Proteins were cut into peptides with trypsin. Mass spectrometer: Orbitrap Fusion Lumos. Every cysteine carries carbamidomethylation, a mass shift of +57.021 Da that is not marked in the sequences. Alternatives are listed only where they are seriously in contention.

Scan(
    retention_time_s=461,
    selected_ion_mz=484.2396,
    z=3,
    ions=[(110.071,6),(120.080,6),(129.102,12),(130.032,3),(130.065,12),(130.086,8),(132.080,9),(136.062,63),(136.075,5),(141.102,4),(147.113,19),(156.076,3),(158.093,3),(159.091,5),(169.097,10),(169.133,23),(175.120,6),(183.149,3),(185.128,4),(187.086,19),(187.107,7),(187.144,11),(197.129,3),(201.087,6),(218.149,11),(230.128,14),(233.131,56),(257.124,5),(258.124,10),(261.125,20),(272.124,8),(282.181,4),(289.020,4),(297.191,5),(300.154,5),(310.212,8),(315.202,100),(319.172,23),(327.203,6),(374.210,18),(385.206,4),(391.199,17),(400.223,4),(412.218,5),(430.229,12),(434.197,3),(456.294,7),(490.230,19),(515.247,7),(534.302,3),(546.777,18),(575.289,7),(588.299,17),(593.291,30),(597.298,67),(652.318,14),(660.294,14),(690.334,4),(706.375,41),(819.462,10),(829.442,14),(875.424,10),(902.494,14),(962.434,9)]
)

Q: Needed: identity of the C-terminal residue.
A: The residue is arginine (R).

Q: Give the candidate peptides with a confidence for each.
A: AWTIYRPEDSGR
Reliability: secure, 99%

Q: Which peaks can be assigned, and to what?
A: 175.120 y1, 319.172 y3, 434.197 y4, 660.294 y6, 490.230 y8(2+), 546.777 y9(2+), 597.298 y10(2+), 690.334 y11(2+), 258.124 b2, 158.093 y1-17, 962.434 y8-17, 588.299 y10-18(2+), 230.128 a2, 534.302 TIYR internal, 136.075 immonium Y, 159.091 immonium W

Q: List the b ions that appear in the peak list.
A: b2.